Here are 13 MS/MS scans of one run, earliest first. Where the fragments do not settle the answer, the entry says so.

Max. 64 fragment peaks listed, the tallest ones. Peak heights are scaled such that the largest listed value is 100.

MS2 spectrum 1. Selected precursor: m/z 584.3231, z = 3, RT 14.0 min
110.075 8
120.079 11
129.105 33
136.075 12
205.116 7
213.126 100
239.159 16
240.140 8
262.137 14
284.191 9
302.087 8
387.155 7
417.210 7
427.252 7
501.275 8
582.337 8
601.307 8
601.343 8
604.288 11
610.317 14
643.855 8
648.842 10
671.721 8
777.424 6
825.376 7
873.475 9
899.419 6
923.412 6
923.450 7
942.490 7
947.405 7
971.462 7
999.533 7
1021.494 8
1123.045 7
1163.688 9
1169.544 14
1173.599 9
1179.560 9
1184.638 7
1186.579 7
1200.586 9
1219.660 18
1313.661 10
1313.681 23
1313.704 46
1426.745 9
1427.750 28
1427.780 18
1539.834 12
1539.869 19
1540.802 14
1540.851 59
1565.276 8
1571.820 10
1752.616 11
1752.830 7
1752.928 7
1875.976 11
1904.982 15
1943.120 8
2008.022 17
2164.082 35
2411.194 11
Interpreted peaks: y2 (213.126), b2^2 (129.105), b4 (501.275), b9 (999.533)
Matches: {"KKDEPKSGEEALIIPP": "fairly high"}
Mods: none
Molecular formula: C78H131N19O26

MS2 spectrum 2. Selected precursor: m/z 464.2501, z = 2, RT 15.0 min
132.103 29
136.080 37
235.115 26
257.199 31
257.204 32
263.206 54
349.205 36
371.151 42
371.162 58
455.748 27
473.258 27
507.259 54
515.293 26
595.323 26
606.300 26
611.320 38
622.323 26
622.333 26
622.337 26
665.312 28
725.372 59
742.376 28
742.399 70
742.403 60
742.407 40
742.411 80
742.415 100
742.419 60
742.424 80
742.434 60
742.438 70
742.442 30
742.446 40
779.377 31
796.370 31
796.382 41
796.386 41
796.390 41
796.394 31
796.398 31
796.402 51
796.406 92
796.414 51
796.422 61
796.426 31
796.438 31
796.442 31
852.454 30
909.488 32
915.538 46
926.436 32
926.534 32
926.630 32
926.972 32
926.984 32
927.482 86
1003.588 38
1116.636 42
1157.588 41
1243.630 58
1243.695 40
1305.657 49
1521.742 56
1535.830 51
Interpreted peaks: y1 (132.103), y5 (595.323), y6 (742.415), b6 (725.372), b7 (796.398), y7-H2O (852.454), b7-NH3 (779.377), precursor-NH3^2 (455.748)
Matches: {"GQFKTYAI": "fairly high"}
Mods: none
Molecular formula: C44H66N10O12

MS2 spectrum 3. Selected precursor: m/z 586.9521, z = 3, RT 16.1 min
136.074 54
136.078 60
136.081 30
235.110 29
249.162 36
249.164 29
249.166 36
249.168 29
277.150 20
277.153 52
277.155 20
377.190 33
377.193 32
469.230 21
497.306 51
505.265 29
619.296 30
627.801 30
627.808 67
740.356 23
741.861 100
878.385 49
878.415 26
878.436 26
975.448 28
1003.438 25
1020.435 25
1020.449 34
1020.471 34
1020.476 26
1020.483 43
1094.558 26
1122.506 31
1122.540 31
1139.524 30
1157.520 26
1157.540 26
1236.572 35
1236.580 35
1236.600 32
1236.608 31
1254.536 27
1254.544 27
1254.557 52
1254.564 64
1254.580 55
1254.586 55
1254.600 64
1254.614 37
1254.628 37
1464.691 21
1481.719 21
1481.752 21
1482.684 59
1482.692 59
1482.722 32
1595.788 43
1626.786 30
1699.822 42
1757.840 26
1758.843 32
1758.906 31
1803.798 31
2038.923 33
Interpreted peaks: y3 (377.190), y8 (1020.476), y9 (1157.540), y10 (1254.586), y10^2 (627.801), y12 (1482.692), y12^2 (741.861), y13 (1595.788), b2 (277.155), b4 (505.265), b12^2 (740.356), b13 (1626.786), y8-NH3 (1003.438), y9-H2O (1139.524), y10-H2O (1236.572), y10-NH3^2 (619.296), y12-H2O (1464.691), b10-NH3 (1236.600), a2 (249.162), precursor (1758.843), imm Y (136.074)
Matches: {"YLIDPHTQREEPFN": "high"}
Mods: none
Molecular formula: C79H115N21O25

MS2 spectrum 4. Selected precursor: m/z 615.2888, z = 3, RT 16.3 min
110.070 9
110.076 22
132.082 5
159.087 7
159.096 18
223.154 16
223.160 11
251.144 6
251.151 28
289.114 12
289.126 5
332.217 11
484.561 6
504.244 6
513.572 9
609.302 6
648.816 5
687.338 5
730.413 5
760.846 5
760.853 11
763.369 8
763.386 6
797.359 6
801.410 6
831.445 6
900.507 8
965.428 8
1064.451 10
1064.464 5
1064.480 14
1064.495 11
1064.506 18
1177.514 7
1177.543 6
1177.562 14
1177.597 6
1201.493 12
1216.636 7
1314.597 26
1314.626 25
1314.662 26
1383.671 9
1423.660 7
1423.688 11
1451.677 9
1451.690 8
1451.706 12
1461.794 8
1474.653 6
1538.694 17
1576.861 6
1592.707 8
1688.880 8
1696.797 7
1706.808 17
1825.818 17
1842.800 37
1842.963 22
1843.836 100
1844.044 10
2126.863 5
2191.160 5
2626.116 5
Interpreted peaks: y12^2 (797.359), y13 (1706.808), b2 (251.151), b10 (1314.626), b11 (1451.677), b12 (1538.694), b10-H2O^2 (648.816), b12-H2O^2 (760.853), a2 (223.154), a11 (1423.688), precursor (1843.836), imm H (110.070)
Matches: {"HLVQYRTDWDHSWT": "fairly high"}
Mods: none
Molecular formula: C84H114N24O24

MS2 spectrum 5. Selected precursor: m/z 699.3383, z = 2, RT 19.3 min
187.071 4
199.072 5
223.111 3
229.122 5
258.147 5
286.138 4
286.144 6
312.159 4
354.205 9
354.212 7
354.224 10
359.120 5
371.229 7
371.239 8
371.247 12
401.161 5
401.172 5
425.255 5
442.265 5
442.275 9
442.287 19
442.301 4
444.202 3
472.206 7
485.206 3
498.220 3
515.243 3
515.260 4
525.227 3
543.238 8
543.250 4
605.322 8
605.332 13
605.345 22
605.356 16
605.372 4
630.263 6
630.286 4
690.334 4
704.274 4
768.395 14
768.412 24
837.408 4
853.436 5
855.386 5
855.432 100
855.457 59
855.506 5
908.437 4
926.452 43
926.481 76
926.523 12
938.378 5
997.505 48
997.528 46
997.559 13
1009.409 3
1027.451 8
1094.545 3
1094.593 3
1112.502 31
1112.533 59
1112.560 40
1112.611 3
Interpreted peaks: no ion series assigned
Matches: none found

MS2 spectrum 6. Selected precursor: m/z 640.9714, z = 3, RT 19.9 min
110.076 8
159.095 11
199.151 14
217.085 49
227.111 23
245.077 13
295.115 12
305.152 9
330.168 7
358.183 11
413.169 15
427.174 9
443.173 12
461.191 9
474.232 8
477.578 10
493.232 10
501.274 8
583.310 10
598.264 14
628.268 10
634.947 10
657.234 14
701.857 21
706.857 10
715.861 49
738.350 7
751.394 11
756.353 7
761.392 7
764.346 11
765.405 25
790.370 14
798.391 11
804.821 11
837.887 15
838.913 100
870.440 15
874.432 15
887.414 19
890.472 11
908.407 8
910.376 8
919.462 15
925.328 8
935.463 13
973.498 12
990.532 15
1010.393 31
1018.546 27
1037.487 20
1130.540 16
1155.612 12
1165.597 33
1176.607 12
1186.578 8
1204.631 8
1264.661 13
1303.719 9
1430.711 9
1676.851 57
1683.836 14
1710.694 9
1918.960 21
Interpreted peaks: y8 (1037.487), y9 (1165.597), y9^2 (583.310), y10 (1264.661), y12^2 (790.370), y13 (1676.851), y13^2 (838.913), b2 (245.077), b5 (657.234), b8^2 (493.232), b12^2 (764.346), b13^2 (837.887), b14^2 (887.414), a2 (217.085), precursor-H2O^3 (634.947)
Matches: {"DEPEWVKTEREQFVE": "high"}
Mods: none
Molecular formula: C85H125N21O30

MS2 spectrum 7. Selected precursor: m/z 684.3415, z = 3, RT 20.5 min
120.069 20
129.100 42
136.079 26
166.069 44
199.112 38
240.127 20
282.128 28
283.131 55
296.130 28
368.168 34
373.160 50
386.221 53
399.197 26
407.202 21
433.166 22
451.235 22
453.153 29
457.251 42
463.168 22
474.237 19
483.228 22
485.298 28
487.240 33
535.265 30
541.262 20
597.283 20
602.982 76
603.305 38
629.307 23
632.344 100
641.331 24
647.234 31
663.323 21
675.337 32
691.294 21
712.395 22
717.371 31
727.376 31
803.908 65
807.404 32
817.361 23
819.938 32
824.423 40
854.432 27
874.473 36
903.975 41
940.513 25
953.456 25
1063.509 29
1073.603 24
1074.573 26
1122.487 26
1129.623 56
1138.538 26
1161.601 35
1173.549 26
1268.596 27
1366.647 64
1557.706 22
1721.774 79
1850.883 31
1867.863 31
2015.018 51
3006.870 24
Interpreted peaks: y3 (407.202), y5 (632.344), y7 (874.473), y9 (1074.573), y10 (1161.601), y12^2 (712.395), y14^2 (819.938), y16^2 (903.975), y16^3 (602.982), y17^3 (641.331)
Matches: {"EDPANTVYSTVEIPKKME": "fairly high"}
Mods: none
Molecular formula: C89H143N21O32S

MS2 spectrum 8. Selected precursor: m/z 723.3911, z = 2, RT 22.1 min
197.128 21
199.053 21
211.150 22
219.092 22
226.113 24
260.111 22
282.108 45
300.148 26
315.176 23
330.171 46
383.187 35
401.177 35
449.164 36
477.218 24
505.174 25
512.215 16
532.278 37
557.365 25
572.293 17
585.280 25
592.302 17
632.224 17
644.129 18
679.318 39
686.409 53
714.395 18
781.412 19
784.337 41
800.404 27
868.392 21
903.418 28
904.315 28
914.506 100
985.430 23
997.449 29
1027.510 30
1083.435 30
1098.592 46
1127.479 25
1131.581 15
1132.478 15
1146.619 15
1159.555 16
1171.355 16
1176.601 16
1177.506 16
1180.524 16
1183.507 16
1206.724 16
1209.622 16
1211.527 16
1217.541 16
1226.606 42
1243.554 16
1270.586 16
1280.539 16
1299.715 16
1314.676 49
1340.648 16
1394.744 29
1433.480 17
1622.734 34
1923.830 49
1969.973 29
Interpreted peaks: y5 (532.278), b5 (557.365), b6 (686.409), b8 (914.506), b10 (1098.592), b12 (1314.676), y3-H2O (330.171), precursor-H2O^2 (714.395)
Matches: {"KTITLEVEPSDTI": "fairly high"}
Mods: none
Molecular formula: C63H108N14O24

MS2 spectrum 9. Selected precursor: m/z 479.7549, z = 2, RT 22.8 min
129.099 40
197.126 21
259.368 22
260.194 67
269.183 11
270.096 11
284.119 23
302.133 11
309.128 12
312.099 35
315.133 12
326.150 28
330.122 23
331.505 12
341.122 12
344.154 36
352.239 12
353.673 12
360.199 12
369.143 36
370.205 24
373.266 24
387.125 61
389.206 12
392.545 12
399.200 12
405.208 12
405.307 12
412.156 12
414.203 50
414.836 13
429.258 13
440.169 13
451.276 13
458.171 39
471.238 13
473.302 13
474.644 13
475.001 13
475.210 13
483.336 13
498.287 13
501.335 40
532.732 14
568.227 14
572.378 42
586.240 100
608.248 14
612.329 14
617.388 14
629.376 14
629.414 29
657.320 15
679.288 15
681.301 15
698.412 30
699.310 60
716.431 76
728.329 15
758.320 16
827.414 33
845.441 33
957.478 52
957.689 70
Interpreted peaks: y2 (260.194), y4 (501.335), y5 (572.378), y6 (629.414), y7 (716.431), b3 (330.122), b4 (387.125), b5 (458.171), b6 (586.240), b7 (699.310), b8 (827.414), b8^2 (414.203), y4-H2O (483.336), y7-H2O (698.412), b3-H2O (312.099), b5-H2O (440.169), b6-H2O (568.227), b7-H2O (681.301), b8-H2O^2 (405.208), precursor-NH3^2 (471.238), internal-SGAQ (344.154), internal-GAQI (370.205)
Matches: {"[Gln->pyro-Glu]-QMSGAQIKI": "fairly high"}
Mods: cyclisation to pyroglutamate on the N-terminus
Molecular formula: C41H71N11O13S

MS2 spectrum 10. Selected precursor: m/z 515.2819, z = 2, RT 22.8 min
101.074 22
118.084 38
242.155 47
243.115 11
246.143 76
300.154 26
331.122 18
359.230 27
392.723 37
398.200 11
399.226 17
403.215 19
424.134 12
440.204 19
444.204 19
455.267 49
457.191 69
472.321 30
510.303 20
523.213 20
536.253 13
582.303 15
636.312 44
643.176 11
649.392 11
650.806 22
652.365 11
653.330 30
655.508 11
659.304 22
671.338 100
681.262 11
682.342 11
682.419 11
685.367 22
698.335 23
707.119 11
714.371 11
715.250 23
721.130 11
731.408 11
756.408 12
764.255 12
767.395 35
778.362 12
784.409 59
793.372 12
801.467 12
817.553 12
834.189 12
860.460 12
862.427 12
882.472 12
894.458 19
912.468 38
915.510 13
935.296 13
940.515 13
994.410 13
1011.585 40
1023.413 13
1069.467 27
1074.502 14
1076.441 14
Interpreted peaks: y1 (118.084), y2 (246.143), y3 (359.230), y4 (472.321), y7 (801.467), b4 (444.204), b6 (671.338), b7 (784.409), b8 (912.468), y4-NH3 (455.267), b6-H2O (653.330), b7-NH3 (767.395), b8-H2O (894.458)
Matches: {"DLQSNLLQV": "low", "VNTENLLQV": "very low"}
Different peptides fit this precursor.

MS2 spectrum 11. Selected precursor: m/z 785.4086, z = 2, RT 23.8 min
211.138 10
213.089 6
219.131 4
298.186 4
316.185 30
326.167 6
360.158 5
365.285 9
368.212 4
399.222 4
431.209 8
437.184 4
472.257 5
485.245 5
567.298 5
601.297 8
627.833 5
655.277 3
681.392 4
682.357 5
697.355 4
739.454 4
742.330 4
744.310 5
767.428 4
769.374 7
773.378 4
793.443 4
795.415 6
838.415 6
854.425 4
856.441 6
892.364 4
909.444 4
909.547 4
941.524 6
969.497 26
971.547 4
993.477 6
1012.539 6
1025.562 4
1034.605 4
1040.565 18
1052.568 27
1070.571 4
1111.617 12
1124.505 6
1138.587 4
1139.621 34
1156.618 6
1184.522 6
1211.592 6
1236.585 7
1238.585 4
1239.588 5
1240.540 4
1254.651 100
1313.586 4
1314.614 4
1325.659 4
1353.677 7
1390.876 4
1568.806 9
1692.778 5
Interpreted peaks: y2 (219.131), y3 (316.185), y4 (431.209), b4 (472.257), b5 (601.297), b7 (769.374), b8 (856.441), b9 (969.497), b9^2 (485.245), b10 (1040.565), b11 (1139.621), b12 (1254.651), b12^2 (627.833), y3-H2O (298.186), b8-H2O (838.415), b12-H2O (1236.585), a10 (1012.539), a11 (1111.617), internal-DP (213.089), internal-DPL (326.167), internal-IAVD (399.222)
Matches: {"SDLREPASIAVDPLS": "medium", "SDRLEPASIAVDPLS": "very low"}
The order of two neighbouring residues is in doubt.

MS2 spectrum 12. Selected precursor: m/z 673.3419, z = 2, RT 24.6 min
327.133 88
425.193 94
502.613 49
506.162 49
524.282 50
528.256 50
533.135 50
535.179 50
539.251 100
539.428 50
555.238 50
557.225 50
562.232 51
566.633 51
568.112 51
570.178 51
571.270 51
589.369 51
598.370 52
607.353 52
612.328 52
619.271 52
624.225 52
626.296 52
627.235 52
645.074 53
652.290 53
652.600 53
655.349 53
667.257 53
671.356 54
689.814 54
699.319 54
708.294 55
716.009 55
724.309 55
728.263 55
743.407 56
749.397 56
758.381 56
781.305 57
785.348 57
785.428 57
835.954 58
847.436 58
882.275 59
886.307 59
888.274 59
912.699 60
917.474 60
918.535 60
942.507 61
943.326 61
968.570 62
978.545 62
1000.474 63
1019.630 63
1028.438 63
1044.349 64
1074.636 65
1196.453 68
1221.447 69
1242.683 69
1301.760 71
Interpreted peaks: no ion series assigned
Matches: not identified

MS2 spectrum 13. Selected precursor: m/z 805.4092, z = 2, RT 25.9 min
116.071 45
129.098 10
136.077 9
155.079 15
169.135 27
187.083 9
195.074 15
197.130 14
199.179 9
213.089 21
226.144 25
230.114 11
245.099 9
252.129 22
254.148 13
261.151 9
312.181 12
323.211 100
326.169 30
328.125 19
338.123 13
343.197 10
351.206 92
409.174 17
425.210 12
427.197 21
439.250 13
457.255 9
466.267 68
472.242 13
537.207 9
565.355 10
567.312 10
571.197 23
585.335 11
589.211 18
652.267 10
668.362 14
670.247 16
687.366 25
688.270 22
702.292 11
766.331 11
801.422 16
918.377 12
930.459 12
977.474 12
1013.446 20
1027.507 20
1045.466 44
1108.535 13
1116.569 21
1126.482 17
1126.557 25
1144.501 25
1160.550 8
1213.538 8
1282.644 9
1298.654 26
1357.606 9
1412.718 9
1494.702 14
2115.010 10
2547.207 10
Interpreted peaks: y1 (116.071), y3 (312.181), y5 (466.267), y6 (565.355), b4 (457.255), b5 (585.335), b7 (801.422), b8 (930.459), b9 (1045.466), b10 (1144.501), b12 (1298.654), b14 (1494.702), y2-H2O (197.130), y4-H2O (351.206), b2-H2O (213.089), b3-H2O (326.169), b4-H2O (439.250), b5-H2O (567.312), b6-H2O (668.362), b10-H2O (1126.557), internal-VPG (254.148), internal-IQT (343.197)
Matches: {"ETIIQTDEDVPGPVP": "fairly high"}
Mods: none
Molecular formula: C70H112N16O27

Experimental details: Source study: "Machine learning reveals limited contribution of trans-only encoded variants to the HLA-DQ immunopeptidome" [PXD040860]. Origin (species): Homo sapiens. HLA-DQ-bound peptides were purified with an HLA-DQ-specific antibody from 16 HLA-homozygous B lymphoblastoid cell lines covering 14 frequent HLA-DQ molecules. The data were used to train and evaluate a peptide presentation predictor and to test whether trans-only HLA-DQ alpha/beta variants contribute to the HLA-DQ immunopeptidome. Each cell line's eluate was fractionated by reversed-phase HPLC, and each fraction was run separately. Recorded for this sample: run type: fraction series; strain: IHW09093; material: HLA-homozygous B lymphoblastoid cells; medium: RPMI with 15% fetal bovine serum and sodium pyruvate; extract: HLA-DQ-bound peptides (SPVL3 antibody affinity eluate); fraction: RP-HPLC fraction 21. No protease was used to prepare these peptides. For these measurements the instrument was TripleTOF 5600.